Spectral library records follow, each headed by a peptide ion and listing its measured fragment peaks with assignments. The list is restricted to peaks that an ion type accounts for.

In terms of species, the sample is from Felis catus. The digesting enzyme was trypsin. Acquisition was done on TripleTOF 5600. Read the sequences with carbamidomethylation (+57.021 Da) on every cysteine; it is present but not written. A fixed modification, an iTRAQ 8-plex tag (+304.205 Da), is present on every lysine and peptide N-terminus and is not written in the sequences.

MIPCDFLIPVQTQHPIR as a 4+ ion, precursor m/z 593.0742
110.071 10 Imm-H
169.133 21 int PV-CO
175.118 14 y1
197.128 7 int PV
230.097 9 int PC-CO
258.091 12 int PC
276.066 7 int CD
305.213 11 intact tag
325.188 9 int PVQ
373.118 42 int PCD
385.260 26 y3
408.255 16 a1
423.137 8 int CDF
436.253 100 b1
520.190 14 int PCDF
521.342 12 a2
522.321 14 y4
549.334 57 b2
751.431 13 y6
879.494 27 y7
921.453 15 b5
978.553 7 y8
1075.602 15 y9
Reliability: 99%

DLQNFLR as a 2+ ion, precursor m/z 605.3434
158.092 7 y1-NH3
175.119 23 y1
271.177 7 y2-NH3
288.203 12 y2
420.235 32 b1
533.319 6 b2
661.376 10 b3
775.422 9 b4
790.452 27 y6
905.446 7 b5-NH3
922.484 5 b5
1209.683 100 precursor
Reliability: 99%

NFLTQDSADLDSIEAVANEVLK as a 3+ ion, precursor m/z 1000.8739
201.121 17 int SI
203.064 11 int DS
244.093 12 int QD
419.249 46 b1
451.316 71 y1
538.326 11 a2
564.397 52 y2
566.317 45 b2
651.406 11 a3
663.476 24 y3
679.400 100 b3
762.451 14 b4-H2O
780.452 49 b4
906.562 26 y5
908.499 31 b5
977.592 40 y6
1023.549 26 b6
1110.575 22 b7
1163.611 17 b8-H2O
1181.614 19 b8
1296.632 56 b9
1409.721 16 b10
Reliability: 99%

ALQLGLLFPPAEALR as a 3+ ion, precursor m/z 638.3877
169.095 6 int PA
175.117 13 y1
298.139 9 int PAE
359.240 9 y3
369.176 9 int PAEA
376.246 48 b1
395.193 10 int PPAE
461.335 7 a2
466.230 7 int PPAEA
489.333 36 b2
559.318 12 y5
589.399 8 a3
617.389 65 b3
656.375 49 y6
730.481 15 b4
736.399 14 y7-NH3
753.426 100 y7
787.495 93 b5
872.590 11 a6
900.492 14 y8
900.580 31 b6
1013.566 6 y9
1013.668 6 b7
1183.685 5 y11
Reliability: 99%